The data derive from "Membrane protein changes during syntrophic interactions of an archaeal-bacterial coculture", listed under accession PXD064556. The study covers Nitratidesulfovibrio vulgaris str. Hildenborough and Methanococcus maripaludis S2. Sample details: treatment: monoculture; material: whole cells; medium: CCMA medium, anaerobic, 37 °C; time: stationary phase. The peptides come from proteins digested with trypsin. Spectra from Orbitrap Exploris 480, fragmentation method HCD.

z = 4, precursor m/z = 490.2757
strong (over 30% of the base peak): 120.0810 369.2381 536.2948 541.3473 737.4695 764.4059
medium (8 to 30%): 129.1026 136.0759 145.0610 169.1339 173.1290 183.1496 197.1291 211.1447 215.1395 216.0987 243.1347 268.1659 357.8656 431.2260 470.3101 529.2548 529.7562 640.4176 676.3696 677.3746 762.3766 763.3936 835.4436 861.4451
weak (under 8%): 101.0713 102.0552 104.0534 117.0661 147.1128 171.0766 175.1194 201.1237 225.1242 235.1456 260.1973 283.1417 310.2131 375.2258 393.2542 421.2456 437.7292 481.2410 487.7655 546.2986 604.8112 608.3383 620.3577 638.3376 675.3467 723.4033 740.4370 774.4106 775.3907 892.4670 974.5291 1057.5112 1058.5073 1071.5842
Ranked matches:
#1 IKQIEAGFPIVSENERK - secure
Chemical formula: C87H144N24O27
Theoretical neutral mass: 1957.0633 Da
Matched intensity: 25%
Backbone bonds with an ion: 9 of 16
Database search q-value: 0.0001
Source protein: 2-oxosuberate synthase, first step (aksA, Q6M0W5)
Measured neutral mass: 1957.074 Da
Residues the ladder does not order: I1-A6, N14-R16
Interpreted peaks: [(101.07, "imm Q"), (102.06, "imm E"), (120.08, "imm F"), (129.10, "y1-H2O+"), (147.11, "y1+"), (310.21, "int. PIV"), (357.87, "y9+++"), (431.23, "y7++"), (487.77, "y8++"), (536.29, "y9++"), (546.30, "y4+"), (638.34, "y11++"), (675.35, "y5+"), (723.40, "b7-NH3+"), (740.44, "b7+"), (762.38, "y6+"), (861.45, "y7+"), (974.53, "y8+"), (1071.58, "y9+")]